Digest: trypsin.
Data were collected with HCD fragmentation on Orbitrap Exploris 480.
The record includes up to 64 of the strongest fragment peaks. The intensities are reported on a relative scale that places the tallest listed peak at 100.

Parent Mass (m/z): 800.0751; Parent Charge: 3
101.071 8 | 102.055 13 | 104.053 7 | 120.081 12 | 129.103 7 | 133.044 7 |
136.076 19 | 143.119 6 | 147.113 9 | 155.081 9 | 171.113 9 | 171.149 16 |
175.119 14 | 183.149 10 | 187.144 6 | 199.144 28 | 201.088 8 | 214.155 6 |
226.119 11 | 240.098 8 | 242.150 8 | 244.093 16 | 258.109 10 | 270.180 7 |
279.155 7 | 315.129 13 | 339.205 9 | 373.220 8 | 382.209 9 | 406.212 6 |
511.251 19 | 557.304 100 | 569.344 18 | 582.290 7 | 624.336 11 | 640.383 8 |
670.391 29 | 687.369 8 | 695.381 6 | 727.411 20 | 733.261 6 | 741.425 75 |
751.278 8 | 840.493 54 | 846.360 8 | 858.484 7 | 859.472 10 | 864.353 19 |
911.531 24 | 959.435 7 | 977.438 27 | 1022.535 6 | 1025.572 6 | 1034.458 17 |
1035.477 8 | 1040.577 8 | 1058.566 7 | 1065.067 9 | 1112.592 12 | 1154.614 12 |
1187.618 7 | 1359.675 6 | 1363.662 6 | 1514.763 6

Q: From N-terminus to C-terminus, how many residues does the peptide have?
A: Residue count: 22.

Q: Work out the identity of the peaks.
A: 175.119 is y1 +R, 557.304 is y5, 279.155 is y5++, 670.391 is y6 +I, 741.425 is y7 +A, 840.493 is y8 +V, 911.531 is y9 +A, 1040.577 is y10 +E, 1154.614 is y11 +N, 258.109 is b2 +EQ, 751.278 is b6, 864.353 is b7 +I, 977.438 is b8 +I, 1034.458 is b9 +G, 240.098 is b2-H2O, 733.261 is b6-H2O, 959.435 is b8-H2O, 102.055 is a1, 143.119 is int. IG-CO, 155.081 is int. GP, 171.113 is int. IG, 201.088 is int. EA, 242.150 is int. AVA, 244.093 is int. NE, 315.129 is int. NEA, 339.205 is int. AIPG, 382.209 is int. GPIN, 624.336 is int. PINEAV, 101.071 is imm. Q, 120.081 is imm. F, 133.044 is imm. C(cam)

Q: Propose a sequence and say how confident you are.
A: EQFGC(+57.02)EIIGPINEAVAIPGLDR (0.99)